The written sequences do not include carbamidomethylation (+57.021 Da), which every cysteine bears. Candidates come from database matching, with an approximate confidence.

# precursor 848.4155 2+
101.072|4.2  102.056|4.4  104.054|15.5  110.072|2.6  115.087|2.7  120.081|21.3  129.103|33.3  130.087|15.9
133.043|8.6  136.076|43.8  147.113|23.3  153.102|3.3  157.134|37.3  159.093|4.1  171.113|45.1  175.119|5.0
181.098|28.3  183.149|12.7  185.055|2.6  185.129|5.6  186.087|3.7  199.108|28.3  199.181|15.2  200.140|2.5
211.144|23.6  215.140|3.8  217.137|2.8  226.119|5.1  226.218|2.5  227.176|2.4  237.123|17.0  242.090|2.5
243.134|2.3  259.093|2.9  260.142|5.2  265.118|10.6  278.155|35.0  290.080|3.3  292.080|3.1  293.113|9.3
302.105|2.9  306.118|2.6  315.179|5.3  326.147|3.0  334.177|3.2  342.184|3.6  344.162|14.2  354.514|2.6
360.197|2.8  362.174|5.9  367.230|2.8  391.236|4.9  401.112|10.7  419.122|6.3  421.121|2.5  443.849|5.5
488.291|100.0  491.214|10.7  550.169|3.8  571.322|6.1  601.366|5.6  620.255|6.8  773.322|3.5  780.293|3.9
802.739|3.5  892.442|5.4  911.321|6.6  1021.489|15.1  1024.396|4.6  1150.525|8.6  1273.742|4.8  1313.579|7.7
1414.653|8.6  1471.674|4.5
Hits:
- AIPTYEECMLPLMK - near certain
Modified residues: only the fixed ones; Elemental formula: C75H122N16O22S3; Precursor error: +4.9 ppm; Cleavages seen: 11 of 13; Stretches of unproven order: A1-I2, C8-M9
Peaks accounted for:
488.291	y4
171.113	internal-PT-CO
136.076	Imm-Y
157.134	a2
278.155	y2
129.103	y1-H2O
199.108	internal-PT
181.098	internal-PT-H2O
211.144	internal-IP
147.113	y1
237.123	internal-TY-CO
130.087	y1-NH3
104.054	Imm-M
1021.489	y8
344.162	internal-PTY-H2O
183.149	internal-IP-CO
491.214	internal-PTYE
401.112	internal-EEC-H2O
265.118	internal-TY
293.113	internal-YE
133.043	Imm-C(cam)
1414.653	y11
1150.525	y9
1313.579	y10
620.255	internal-PTYEE
419.122	internal-EEC
362.174	internal-PTY
601.366	y5
185.129	b2
892.442	y7
260.142	y2-H2O
391.236	y3
102.056	Imm-E
780.293	internal-PTYEEC
342.184	internal-MLP
290.080	internal-EC
292.080	internal-CM
259.093	internal-EE
421.121	internal-ECM

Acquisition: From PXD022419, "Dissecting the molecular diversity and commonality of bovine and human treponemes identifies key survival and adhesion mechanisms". The sample: material: cell pellet. Protease used: trypsin. Instrument used: Q Exactive.